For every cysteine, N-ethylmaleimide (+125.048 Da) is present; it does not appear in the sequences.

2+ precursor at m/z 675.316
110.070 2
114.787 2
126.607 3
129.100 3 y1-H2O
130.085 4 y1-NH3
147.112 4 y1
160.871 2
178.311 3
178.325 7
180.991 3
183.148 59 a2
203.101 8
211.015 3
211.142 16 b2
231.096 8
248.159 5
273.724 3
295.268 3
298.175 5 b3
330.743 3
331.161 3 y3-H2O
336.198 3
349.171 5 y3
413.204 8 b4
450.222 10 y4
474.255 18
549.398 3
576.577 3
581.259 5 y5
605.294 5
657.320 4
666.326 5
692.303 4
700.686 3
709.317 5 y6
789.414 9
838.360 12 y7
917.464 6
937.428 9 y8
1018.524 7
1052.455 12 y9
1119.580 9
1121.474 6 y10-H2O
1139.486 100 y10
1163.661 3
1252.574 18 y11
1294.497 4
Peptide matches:
#1 PISDVEQMTSDK, 99%
PTMs: none
Calculated mass: 1348.6180 Da
Bond coverage: 10 of 11
Observed mass: 1348.617 Da

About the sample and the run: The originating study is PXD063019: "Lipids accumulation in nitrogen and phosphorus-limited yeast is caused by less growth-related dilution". Organisms in this study: Yarrowia lipolytica and Rhodotorula toruloides. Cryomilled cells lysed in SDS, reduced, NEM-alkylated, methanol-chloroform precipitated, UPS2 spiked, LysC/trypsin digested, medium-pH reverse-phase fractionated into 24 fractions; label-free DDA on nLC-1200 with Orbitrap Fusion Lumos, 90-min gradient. Experimental condition: strain: IFO0880; material: cells; method: label-free data-dependent acquisition, Orbitrap Fusion Lumos. Cleaved with trypsin. Fragmentation | HCD.